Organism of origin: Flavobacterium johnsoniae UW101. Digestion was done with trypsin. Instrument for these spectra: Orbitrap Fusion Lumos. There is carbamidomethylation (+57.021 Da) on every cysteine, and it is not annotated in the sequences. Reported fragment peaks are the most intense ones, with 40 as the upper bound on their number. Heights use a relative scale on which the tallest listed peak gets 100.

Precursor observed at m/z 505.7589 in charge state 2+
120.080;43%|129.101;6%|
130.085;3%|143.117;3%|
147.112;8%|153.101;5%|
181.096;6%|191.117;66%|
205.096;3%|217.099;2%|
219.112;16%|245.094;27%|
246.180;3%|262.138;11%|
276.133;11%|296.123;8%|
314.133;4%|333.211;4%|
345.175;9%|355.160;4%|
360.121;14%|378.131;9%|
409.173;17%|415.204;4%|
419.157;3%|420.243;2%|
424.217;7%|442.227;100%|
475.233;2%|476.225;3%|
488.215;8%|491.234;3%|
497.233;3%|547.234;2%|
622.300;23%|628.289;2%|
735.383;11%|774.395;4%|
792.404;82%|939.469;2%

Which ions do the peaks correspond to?
792.404,y(8)
191.117,a(2)
120.080,imm(F)
622.300,y(6)
219.112,b(2)
276.133,b(3)
735.383,y(7)
147.112,y(1)
129.101,y(1)-H2O
333.211,y(3)
774.395,y(8)-H2O
130.085,y(1)-NH3
205.096,internal FG
246.180,y(2)
939.469,y(9)
420.243,y(4)

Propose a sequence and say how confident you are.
{"AFGLDSSSVK": 0.99}